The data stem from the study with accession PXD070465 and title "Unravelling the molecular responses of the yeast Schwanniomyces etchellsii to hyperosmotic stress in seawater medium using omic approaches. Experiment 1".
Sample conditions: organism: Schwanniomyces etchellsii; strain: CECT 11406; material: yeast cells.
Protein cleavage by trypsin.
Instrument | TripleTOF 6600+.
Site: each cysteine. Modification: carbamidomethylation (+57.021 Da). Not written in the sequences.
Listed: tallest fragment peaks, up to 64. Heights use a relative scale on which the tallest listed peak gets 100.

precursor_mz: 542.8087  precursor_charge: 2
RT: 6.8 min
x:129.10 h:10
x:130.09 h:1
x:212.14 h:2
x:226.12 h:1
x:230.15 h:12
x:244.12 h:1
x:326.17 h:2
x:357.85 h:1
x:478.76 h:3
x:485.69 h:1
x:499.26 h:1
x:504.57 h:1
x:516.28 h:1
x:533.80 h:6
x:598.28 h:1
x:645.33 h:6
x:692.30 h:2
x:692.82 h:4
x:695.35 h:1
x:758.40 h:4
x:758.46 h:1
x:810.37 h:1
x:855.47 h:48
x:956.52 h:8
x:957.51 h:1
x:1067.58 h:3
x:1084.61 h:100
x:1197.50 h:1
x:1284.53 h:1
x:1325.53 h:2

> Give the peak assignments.
1084.61  p
855.47  y7
230.15  b2
956.52  y8
645.33  y5
533.80  p-H2O²⁺
478.76  y8²⁺
212.14  b2-H2O
499.26  y4-NH3
516.28  y4

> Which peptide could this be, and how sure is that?
  KTPLEVNQR [0.99]

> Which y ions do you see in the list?
y4, y5, y7 and y8.

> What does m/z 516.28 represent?
Assignment for m/z 516.28: y4, i.e. the last 4 residues (VNQR), charge 1+.

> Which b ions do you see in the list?
b2.